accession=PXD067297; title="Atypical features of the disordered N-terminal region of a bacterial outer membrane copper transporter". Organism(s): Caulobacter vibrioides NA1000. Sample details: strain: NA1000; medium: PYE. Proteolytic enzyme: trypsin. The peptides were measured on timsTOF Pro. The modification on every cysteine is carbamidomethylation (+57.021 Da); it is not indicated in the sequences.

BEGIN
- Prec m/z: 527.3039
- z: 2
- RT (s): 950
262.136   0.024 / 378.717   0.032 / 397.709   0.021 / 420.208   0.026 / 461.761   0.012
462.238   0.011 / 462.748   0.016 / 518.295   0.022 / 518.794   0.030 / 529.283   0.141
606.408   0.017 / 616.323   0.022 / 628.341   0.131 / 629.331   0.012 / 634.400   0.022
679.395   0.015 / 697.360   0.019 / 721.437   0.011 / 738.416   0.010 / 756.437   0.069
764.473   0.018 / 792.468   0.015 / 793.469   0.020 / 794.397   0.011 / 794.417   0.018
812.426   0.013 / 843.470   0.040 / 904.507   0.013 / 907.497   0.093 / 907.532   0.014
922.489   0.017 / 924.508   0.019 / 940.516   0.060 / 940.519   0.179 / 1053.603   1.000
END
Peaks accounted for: [(262.136, "y2 +DK"), (420.208, "y4 +SA"), (616.323, "y6 +PV"), (843.470, "y8 +AR"), (940.519, "y9 +P"), (634.400, "b6"), (721.437, "b7 +S"), (792.468, "b8 +A"), (907.497, "b9 +D"), (461.761, "y9-H2O++"), (606.408, "a6"), (764.473, "a8"), (518.295, "prec-H2O++"), (518.794, "prec-NH3++"), (1053.603, "prec")]
Interpretation: LPARPVSADK
Probability: 0.99
Could also be: none
Chemical formula: C46H80N14O14
Precursor mass error: -4.4 ppm
Matched intensity: 70%
Bonds covered: 7 of 9
Protein's organism: Caulobacter vibrioides
Peptide ends: one end was not made by the enzyme
Order not shown by the fragments: A3-R4, P5-V6